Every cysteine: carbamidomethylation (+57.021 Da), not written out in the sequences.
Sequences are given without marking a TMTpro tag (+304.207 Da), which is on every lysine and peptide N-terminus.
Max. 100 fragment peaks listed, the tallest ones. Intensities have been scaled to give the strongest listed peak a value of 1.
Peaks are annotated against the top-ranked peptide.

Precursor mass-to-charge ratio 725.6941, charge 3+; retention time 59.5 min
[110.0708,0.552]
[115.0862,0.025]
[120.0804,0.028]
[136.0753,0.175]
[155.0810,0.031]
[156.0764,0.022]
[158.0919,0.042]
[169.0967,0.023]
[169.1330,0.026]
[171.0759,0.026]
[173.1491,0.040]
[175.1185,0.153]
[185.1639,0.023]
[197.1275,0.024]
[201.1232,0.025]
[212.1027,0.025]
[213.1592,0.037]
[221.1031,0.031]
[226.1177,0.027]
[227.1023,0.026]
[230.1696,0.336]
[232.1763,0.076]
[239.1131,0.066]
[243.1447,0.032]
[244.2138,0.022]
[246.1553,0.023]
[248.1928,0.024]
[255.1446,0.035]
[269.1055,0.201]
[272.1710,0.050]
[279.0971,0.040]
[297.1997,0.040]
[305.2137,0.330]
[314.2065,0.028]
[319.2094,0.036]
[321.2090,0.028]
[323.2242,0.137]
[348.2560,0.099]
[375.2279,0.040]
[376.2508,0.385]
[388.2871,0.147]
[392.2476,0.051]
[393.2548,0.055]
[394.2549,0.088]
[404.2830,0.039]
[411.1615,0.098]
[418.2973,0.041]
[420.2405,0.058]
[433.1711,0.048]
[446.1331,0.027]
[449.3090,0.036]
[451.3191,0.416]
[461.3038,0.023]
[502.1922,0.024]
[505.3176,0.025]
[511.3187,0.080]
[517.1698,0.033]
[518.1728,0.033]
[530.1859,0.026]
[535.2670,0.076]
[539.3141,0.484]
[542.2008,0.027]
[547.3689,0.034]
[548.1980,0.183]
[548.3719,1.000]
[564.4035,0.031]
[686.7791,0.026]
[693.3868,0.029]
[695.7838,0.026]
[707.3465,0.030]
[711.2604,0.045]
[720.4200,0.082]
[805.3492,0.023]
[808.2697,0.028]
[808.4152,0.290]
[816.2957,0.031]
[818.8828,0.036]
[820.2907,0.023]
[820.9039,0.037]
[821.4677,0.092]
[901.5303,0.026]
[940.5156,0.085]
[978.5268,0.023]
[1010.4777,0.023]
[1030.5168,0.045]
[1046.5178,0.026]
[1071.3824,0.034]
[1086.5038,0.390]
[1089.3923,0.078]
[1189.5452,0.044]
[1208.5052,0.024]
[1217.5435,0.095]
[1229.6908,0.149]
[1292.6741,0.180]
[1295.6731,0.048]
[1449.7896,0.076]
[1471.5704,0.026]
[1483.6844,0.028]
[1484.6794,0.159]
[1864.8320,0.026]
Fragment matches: 451.3191 = y1, 548.3719 = y2, 720.4200 = y4, 821.4677 = y5, 818.8828 = y12++, 376.2508 = b1, 539.3141 = b2, 693.3868 = b4, 808.4152 = b5, 1086.5038 = b7, 1217.5435 = b8, 940.5156 = y6-H2O, 805.3492 = b12-H2O++, 348.2560 = a1, 511.3187 = a2, 1189.5452 = a8, 155.0810 = int(PG), 221.1031 = int(HT-H2O), 239.1131 = int(HT), 269.1055 = int(MH), 279.0971 = int(DY), 411.1615 = int(HTGD), 433.1711 = int(YPGD), 548.1980 = int(PGDYD), 110.0708 = imm. H, 136.0753 = imm. Y, 305.2137 = tag ion
Candidate sequences: {"AYPGDYDMHTGDPK": "confident"}
Precursor error: +0.2 ppm
Share of listed intensity explained: 60%
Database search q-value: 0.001
Source protein: Eukaryotic translation initiation factor 3 subunit L (Eif3l, Q8QZY1)
Residues: 18-31
Taxon: Mus musculus
Measured neutral mass: 2174.060 Da
Residues the ladder does not order: P3-G4, Y6-D7, G11-D12

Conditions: The sample was obtained from Mus musculus. Conditions of this sample: material: chondrocytes; extract: total protein (unenriched); fraction: 09. Enzymatic digestion was performed using trypsin. MS used: Orbitrap Fusion Lumos.